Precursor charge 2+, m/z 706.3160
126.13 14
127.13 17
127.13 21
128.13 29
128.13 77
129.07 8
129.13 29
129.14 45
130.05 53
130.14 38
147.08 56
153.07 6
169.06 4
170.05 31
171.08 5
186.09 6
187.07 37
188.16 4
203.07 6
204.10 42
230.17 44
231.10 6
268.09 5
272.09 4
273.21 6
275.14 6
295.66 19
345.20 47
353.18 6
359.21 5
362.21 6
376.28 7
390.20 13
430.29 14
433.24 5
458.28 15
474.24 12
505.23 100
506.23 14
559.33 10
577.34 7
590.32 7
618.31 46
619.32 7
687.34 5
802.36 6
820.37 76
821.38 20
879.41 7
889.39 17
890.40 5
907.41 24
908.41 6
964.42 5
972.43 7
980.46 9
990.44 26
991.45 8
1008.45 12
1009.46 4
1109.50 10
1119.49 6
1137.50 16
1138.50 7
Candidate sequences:
  VEM(+15.99)QNELM(+15.99)Q(+0.98)QK as its M+1 isotope, 0.80
  VEM(+15.99)Q(+0.98)NELM(+15.99)QQK as its M+1 isotope, 0.05
Neutral mass: 1410.617 Da (M+1 peak)
Assigned peaks, taking the likeliest candidate: y1 = 147.08 | b5 = 618.31 | b8-NH3 = 990.44 | y7 = 907.41 | y7-H2O = 889.39 | b8-NH3 13C = 991.45 | b3 = 376.28 | b5 13C = 619.32 | a5 = 590.32 | y7 13C = 908.41 | b9-NH3 = 1119.49 | y2 = 275.14

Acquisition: The sample was sourced from Mus musculus. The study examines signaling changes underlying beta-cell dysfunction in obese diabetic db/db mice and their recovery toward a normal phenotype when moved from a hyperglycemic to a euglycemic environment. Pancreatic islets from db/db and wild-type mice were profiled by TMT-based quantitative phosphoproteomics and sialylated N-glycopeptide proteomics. Conditions of this sample: strain: C57BL/6J; material: pancreatic islets. Fragment masses are of low resolution, good to about 0.5 m/z.